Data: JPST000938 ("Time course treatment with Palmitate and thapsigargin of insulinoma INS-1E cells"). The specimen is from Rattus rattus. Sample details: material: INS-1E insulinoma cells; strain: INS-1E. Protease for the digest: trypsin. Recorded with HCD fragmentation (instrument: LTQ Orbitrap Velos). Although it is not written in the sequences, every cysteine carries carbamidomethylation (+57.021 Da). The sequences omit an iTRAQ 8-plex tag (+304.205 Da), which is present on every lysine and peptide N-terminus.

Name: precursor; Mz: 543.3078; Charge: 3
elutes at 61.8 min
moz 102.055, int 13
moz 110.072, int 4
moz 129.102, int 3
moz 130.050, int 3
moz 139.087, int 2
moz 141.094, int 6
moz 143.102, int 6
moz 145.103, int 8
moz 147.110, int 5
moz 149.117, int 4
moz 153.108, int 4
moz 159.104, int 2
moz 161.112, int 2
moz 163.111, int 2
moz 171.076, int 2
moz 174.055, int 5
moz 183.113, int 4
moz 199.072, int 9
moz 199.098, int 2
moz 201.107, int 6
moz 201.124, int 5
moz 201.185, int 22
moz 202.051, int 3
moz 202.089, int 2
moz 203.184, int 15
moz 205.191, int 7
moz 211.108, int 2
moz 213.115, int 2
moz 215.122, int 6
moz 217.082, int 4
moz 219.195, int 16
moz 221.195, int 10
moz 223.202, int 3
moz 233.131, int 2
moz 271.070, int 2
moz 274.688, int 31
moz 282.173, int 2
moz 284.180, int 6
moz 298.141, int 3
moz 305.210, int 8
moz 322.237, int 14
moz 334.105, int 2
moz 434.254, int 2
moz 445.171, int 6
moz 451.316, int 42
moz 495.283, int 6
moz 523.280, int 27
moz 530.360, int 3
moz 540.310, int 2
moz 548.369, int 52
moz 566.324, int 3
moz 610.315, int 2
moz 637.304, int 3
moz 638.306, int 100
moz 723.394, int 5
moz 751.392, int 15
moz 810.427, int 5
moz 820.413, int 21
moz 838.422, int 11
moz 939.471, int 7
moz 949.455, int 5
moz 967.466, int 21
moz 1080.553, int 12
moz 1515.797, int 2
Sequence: W[+31.9898]DLSELPK (confidence 0.90)
Elemental formula: C60[13C]14H118N16[15N]2O22; Cleavages seen: 7 of 7; From protein: RNA helicase (Ddx17, A6HSS3); Protein positions: 43-50; Stretches of unproven order: none
Peak labels: 102.055 -> E immonium; 183.113 -> LS-H2O internal; 199.072 -> SE-H2O internal; 201.124 -> LS internal; 217.082 -> SE internal; 274.688 -> y2^2+; 305.210 -> intact tag; 451.316 -> y1; 495.283 -> a1; 523.280 -> b1; 530.360 -> y2-H2O; 548.369 -> y2; 610.315 -> a2; 638.306 -> b2; 723.394 -> a3; 751.392 -> b3; 810.427 -> a4; 820.413 -> b4-H2O; 838.422 -> b4; 939.471 -> a5; 949.455 -> b5-H2O; 967.466 -> b5; 1080.553 -> b6